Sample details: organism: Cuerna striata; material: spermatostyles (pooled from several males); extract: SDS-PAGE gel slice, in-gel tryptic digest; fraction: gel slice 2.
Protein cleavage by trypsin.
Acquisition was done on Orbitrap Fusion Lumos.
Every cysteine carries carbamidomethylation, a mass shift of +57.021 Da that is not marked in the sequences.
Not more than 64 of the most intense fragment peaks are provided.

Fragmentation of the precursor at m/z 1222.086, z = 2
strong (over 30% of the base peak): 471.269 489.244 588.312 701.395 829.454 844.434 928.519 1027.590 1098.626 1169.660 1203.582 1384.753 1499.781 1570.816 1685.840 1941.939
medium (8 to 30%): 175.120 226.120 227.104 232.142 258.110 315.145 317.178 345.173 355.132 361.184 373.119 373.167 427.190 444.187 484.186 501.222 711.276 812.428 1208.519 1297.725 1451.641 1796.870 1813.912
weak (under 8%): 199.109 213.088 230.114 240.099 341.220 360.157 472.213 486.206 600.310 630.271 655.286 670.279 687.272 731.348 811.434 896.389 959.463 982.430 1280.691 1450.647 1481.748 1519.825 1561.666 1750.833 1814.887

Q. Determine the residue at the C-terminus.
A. R (arginine).

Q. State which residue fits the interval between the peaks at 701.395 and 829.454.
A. Measured gap 128.059 versus residue mass 128.059: a match to glutamine (Q).

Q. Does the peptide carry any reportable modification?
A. Negative.

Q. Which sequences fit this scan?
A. WWQEQDADSQAAVVQLVQEGR - 99%

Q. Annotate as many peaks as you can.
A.
  175.120 y1
  230.114 internal-QE-28
  232.142 y2
  240.099 internal-QE-18
  258.110 internal-QE
  315.145 internal-WQ
  341.220 internal-VQL
  345.173 a2
  361.184 y3
  373.167 b2
  444.187 internal-WQE
  472.213 y4-17
  489.244 y4
  501.222 b3
  588.312 y5
  630.271 b4
  701.395 y6
  811.434 y7-18
  812.428 y7-17
  829.454 y7
  928.519 y8
  1027.590 y9
  1098.626 y10
  1169.660 y11
  1280.691 y12-17
  1297.725 y12
  1384.753 y13
  1499.781 y14
  1570.816 y15
  1685.840 y16
  1796.870 y17-17
  1813.912 y17